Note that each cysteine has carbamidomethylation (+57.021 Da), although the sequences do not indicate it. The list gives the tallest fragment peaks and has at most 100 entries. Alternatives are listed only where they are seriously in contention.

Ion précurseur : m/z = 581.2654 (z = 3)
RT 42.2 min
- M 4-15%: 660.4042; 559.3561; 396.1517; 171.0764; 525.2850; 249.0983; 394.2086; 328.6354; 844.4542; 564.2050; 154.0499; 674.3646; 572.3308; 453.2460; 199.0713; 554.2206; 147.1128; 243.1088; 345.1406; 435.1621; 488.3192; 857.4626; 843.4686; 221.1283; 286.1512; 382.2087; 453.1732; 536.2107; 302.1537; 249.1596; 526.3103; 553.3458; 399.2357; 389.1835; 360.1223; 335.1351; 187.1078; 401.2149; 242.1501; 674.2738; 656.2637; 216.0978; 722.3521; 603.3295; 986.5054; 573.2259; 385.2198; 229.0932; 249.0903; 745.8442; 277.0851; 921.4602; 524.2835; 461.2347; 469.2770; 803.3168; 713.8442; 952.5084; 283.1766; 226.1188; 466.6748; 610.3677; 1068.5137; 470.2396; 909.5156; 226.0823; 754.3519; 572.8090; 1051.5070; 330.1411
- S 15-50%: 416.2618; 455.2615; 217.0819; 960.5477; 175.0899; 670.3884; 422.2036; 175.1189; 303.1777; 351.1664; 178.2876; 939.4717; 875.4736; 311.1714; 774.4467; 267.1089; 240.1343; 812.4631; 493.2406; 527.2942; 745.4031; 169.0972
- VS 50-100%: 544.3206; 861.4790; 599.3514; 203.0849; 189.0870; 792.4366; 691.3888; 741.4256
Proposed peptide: SEQNNTEM(+15.99)TFQIQR, probability 99%
Precursor error: +0.4 ppm
Matched intensity: 35%
Backbone bonds with an ion: 11 of 13
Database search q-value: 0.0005
Protein match: Protein-export protein SecB (secB, P0AG88)
Position in protein: 2-15
Observed mass: 1740.774 Da
Residues the ladder does not order: S1-E2
Peak labels:
175.1189 y(1)
189.0870 a(2)
199.0713 b(2)-H2O
217.0819 b(2)
286.1512 y(2)-NH3
303.1777 y(2)
330.1411 internal-NNT
345.1406 b(3)
399.2357 y(3)-NH3
416.2618 y(3)
461.2347 y(7)-H2O++
470.2396 y(7)++
526.3103 y(4)-H2O
527.2942 y(4)-NH3
544.3206 y(4)
573.2259 b(5)
656.2637 b(6)-H2O
674.2738 b(6)
674.3646 y(5)-NH3
691.3888 y(5)
754.3519 y(12)-H2O++
792.4366 y(6)
803.3168 b(7)
875.4736 y(7)-CH4SO
921.4602 y(7)-H2O
939.4717 y(7)
1068.5137 y(8)

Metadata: Origin (species): Escherichia coli. Peptides were generated by digestion with trypsin. The instrument used was Orbitrap Fusion Lumos.